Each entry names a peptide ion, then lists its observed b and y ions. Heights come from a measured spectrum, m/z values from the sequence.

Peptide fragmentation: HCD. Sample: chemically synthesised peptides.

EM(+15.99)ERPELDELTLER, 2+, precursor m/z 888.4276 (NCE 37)
175.119 0.67 = y1
304.162 0.10 = y2
417.246 0.05 = y3
562.229 0.06 = b4
607.817 0.09 = y10^2+
631.377 0.23 = y5
685.867 0.28 = y11^2+
750.389 0.07 = y12^2+
760.420 0.57 = y6
875.447 0.18 = y7
988.531 0.28 = y8
1016.435 0.09 = b8
1117.573 0.10 = y9
1214.626 1.00 = y10

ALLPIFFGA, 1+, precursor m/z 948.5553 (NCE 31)
147.076 0.04 = y2
185.128 0.76 = b2
294.145 0.32 = y3
298.213 0.55 = b3
395.265 0.76 = b4
441.213 0.42 = y4
508.349 0.14 = b5
651.350 1.00 = y6
655.418 0.09 = b6
764.434 0.12 = y7

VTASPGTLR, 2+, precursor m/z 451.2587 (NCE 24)
175.119 0.01 = y1
201.123 0.36 = b2
272.160 0.16 = b3
272.166 0.16 = y5^2+
315.682 0.05 = y6^2+
359.193 0.12 = b4
401.725 0.04 = y8^2+
446.272 0.03 = y4
543.325 0.62 = y5
630.357 0.32 = y6
701.394 1.00 = y7
802.442 0.29 = y8

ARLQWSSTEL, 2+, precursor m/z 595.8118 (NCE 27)
132.102 0.40 = y1
228.146 0.06 = b2
261.145 0.16 = y2
328.187 0.04 = b5^2+
341.230 0.05 = b3
362.192 0.12 = y3
371.703 0.24 = b6^2+
415.219 0.01 = b7^2+
449.224 0.05 = y4
465.743 0.03 = b8^2+
469.288 0.53 = b4
530.265 0.05 = b9^2+
536.256 0.04 = y5
655.367 0.62 = b5
722.336 0.06 = y6
742.399 0.67 = b6
829.432 0.55 = b7
930.479 0.93 = b8
1059.522 1.00 = b9

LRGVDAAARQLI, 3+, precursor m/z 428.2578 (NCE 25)
132.102 0.30 = y1
213.645 0.01 = b4^2+
245.186 0.04 = y2
270.192 0.01 = b2
271.158 0.06 = b5^2+
300.695 0.01 = y5^2+
306.677 0.09 = b6^2+
327.214 0.01 = b3
336.214 0.03 = y6^2+
342.195 0.05 = b7^2+
371.732 0.01 = y7^2+
373.245 0.01 = y3
377.714 0.01 = b8^2+
426.282 0.04 = b4
455.764 0.16 = b9^2+
519.794 0.92 = b10^2+
529.346 0.10 = y4
541.309 0.23 = b5
576.336 1.00 = b11^2+
585.341 0.01 = y11^2+
600.383 0.39 = y5
612.346 0.33 = b6
671.420 0.11 = y6
683.383 0.06 = b7
742.457 0.02 = y7
754.421 0.01 = b8
857.484 0.01 = y8

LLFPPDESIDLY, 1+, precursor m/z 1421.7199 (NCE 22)
471.297 0.01 = b4
683.376 0.02 = b6
739.351 0.01 = y6
812.419 0.07 = b7
899.451 0.06 = b8
951.431 0.03 = y8
1012.535 0.14 = b9
1048.483 1.00 = y9
1127.562 0.12 = b10
1195.552 0.26 = y10
1240.646 0.35 = b11
1308.636 0.01 = y11

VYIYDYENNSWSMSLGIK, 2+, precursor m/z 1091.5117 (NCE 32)
147.113 0.25 = y1
263.139 1.00 = b2
317.218 0.21 = y3
376.223 0.22 = b3
430.302 0.21 = y4
517.334 0.23 = y5
735.407 0.21 = y7
1008.518 0.18 = y9
1122.561 0.15 = y10
1365.647 0.21 = y12
1643.737 0.23 = y14

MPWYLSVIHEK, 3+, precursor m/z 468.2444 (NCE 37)
147.113 0.09 = y1
207.111 0.04 = y3^2+
229.101 0.06 = b2
263.653 0.05 = y4^2+
276.155 0.23 = y2
356.703 0.01 = y6^2+
413.214 1.00 = y3
415.180 0.28 = b3
526.298 0.48 = y4
578.243 0.15 = b4
625.367 0.16 = y5
691.327 0.03 = b5
712.399 0.42 = y6
825.483 0.20 = y7
988.546 0.19 = y8
1174.625 0.05 = y9

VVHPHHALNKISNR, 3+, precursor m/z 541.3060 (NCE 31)
175.119 0.02 = y1
199.144 0.05 = b2
309.190 0.02 = y5^2+
336.203 0.37 = b3
354.190 0.05 = b6^2+
366.212 0.04 = y6^2+
376.194 0.10 = y3
389.709 0.09 = b7^2+
422.754 0.04 = y7^2+
446.251 0.03 = b8^2+
458.272 0.04 = y8^2+
489.278 0.18 = y4
503.272 0.03 = b9^2+
526.802 0.16 = y9^2+
567.320 0.04 = b10^2+
570.315 0.04 = b5
595.331 0.25 = y10^2+
617.373 0.07 = y5
623.862 0.02 = b11^2+
643.857 1.00 = y11^2+
707.374 0.02 = b6
712.387 0.16 = y12^2+
731.416 0.12 = y6
761.921 0.02 = y13^2+
778.411 0.02 = b7
844.500 0.09 = y7
891.495 0.02 = b8
915.537 0.08 = y8
1005.538 0.01 = b9
1052.596 0.09 = y9
1189.655 0.03 = y10
1447.792 0.01 = b13

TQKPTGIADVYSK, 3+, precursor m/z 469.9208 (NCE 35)
147.113 0.31 = y1
199.108 0.11 = y3^2+
228.134 0.01 = b4^2+
230.114 0.46 = b2
234.145 0.95 = y2
248.642 0.02 = y4^2+
278.658 0.01 = b5^2+
306.155 0.01 = y5^2+
307.169 0.04 = b6^2+
341.674 0.02 = y6^2+
358.208 0.07 = b3
363.711 0.03 = b7^2+
397.208 0.93 = y3
398.216 0.19 = y7^2+
399.229 0.03 = b8^2+
455.261 0.04 = b4
456.743 0.05 = b9^2+
477.251 0.02 = y9^2+
496.277 0.61 = y4
525.777 0.11 = y10^2+
556.309 0.04 = b5
589.824 0.19 = y11^2+
611.304 0.65 = y5
613.330 0.49 = b6
682.341 1.00 = y6
726.414 0.11 = b7
795.425 0.04 = y7
852.446 0.09 = y8
912.479 0.04 = b9
953.494 0.06 = y9
1011.547 0.01 = b10
1050.547 0.17 = y10

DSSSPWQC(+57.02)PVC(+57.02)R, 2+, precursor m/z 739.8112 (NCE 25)
175.119 0.05 = y1
203.066 0.06 = b2
290.098 0.02 = b3
335.150 0.07 = y2
377.130 0.04 = b4
410.184 0.01 = y6^2+
434.218 0.01 = y3
474.183 0.02 = b5
503.223 0.03 = y7^2+
531.271 0.31 = y4
551.750 1.00 = y8^2+
595.266 0.24 = y9^2+
638.782 0.04 = y10^2+
660.262 0.03 = b6
682.298 0.01 = y11^2+
691.301 0.35 = y5
788.321 0.04 = b7
819.360 0.18 = y6
948.352 0.05 = b8
1005.439 0.10 = y7
1102.492 0.47 = y8
1144.473 0.01 = b10
1189.524 0.04 = y9
1276.556 0.02 = y10
1304.503 0.01 = b11

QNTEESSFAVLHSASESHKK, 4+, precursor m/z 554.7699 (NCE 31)
147.113 0.12 = y1
243.109 0.07 = b2
250.153 0.03 = y4^2+
275.208 0.08 = y2
344.156 0.02 = b3
375.200 0.02 = y10^3+
408.223 0.02 = y11^3+
412.267 0.02 = y3
431.902 0.06 = y12^3+
437.225 0.03 = y8^2+
473.199 0.08 = b4
480.925 0.14 = y13^3+
499.299 0.08 = y4
505.754 0.48 = y9^2+
509.935 0.02 = y14^3+
538.946 0.03 = y15^3+
562.296 0.39 = y10^2+
602.242 0.09 = b5
611.831 0.41 = y11^2+
628.341 0.02 = y5
647.349 1.00 = y12^2+
715.373 0.10 = y6
720.883 0.51 = y13^2+
764.399 0.33 = y14^2+
776.306 0.05 = b7
786.410 0.12 = y7
807.915 0.16 = y15^2+
872.437 0.13 = y16^2+
873.442 0.32 = y8
1010.501 0.13 = y9
1123.585 0.05 = y10

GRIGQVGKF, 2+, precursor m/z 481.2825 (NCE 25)
166.086 0.16 = y1
214.130 0.06 = b2
294.181 0.16 = y2
351.203 0.16 = y3
398.743 0.17 = b8^2+
512.294 0.20 = b5
611.362 0.66 = b6
668.384 1.00 = b7
748.435 0.04 = y7
796.479 0.18 = b8